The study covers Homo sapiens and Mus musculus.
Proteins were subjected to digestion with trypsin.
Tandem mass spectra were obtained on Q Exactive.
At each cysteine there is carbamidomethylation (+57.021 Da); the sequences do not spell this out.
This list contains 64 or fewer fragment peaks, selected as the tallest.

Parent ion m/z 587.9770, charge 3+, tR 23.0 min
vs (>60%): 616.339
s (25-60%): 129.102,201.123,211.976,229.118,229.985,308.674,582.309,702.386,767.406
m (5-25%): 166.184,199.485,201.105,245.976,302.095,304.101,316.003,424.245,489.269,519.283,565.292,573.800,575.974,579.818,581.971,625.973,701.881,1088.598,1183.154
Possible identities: {"EVMGEKKESKPAATTR": "90%"}
Modifications: none; Calculated mass: 1760.9091 Da; Mass error: +0.0 ppm; Intensity explained: 59%; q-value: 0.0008; Protein match: Mitochondrial inner membrane m-AAA protease component AFG3L2 (AFG3L2, Q9Y4W6); Neutral mass: 1760.909 Da; Order not fixed by the main ion series: E1-V2, G4-K6, K7-K10, A12-R16
Identified fragments:
a2	201.123
b2	229.118
y6++	308.674
y5	519.283
b10-NH3++	565.292
b10++	573.800
parent-H2O+++	581.971
parent-NH3+++	582.309
y6	616.339
y13++	701.881
y13++ iso1	702.386
y14++	767.406
y10	1088.598